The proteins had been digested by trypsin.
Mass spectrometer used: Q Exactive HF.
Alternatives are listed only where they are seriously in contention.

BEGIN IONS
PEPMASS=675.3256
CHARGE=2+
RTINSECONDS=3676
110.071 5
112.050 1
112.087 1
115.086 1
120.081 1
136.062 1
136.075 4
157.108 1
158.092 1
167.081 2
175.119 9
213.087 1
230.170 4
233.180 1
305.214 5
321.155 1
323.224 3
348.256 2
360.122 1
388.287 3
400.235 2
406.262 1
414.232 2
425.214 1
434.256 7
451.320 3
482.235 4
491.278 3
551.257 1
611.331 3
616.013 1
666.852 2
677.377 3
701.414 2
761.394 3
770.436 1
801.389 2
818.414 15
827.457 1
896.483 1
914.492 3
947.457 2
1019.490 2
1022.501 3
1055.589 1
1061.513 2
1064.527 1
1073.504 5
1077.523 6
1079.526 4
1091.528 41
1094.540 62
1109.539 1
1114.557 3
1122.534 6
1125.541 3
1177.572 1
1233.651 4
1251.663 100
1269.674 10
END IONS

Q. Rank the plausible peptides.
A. (+304.21)-EGPLS(+79.97)GSYR
P(correct): 99%

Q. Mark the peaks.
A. 112.087 immonium R-NH3; 136.075 immonium Y; 157.108 y_1-H2O; 158.092 y_1-NH3; 175.119 y_1; 305.214 cleaved tag; 321.155 y_2-NH3; 406.262 a_1; 425.214 y_3; 434.256 b_1; 482.235 y_4; 491.278 b_2; 551.257 y_5-H3PO4; 701.414 b_4; 761.394 y_7-H3PO4; 770.436 b_5-H3PO4; 818.414 y_8-H3PO4; 827.457 b_6-H3PO4; 914.492 b_7-H3PO4

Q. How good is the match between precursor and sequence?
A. Referenced to the computed m/z of 675.3247, the error is +1.3 ppm.

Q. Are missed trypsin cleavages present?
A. No.

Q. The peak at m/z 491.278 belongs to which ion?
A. The identity of the m/z 491.278 peak is b_2: the first 2 residues (EG), charge 1+.

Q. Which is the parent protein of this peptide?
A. Carbonic anhydrase 2 (Ca2, P27139), residues 81 to 89.